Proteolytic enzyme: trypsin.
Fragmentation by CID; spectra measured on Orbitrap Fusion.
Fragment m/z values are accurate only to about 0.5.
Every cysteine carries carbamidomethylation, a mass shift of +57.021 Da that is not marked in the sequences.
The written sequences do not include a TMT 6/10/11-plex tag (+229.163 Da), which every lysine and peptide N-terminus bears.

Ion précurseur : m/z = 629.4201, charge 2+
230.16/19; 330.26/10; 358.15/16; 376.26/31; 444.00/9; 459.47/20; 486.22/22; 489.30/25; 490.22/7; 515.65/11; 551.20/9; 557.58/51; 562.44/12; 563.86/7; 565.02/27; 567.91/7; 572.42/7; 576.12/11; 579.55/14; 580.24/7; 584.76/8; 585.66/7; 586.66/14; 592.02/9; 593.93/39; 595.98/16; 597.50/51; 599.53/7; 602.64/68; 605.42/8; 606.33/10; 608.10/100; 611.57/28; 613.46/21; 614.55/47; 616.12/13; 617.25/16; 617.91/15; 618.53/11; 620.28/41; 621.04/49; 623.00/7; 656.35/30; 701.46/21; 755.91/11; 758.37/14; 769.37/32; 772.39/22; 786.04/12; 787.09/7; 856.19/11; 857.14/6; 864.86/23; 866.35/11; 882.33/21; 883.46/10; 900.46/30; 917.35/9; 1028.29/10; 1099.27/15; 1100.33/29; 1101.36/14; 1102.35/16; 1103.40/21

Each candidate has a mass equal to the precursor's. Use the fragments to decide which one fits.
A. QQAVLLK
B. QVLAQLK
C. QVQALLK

A = QQAVLLK.

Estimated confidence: 0.99
Peak annotations: 376.26 (y1), 489.30 (y2), 602.64 (y3), 701.46 (y4), 772.39 (y5), 900.46 (y6), 358.15 (b1), 486.22 (b2), 656.35 (b4), 769.37 (b5), 882.33 (b6), 330.26 (a1), 620.28 (precursor-H2O++), 490.22 (y2 isotope), 883.46 (b6 isotope)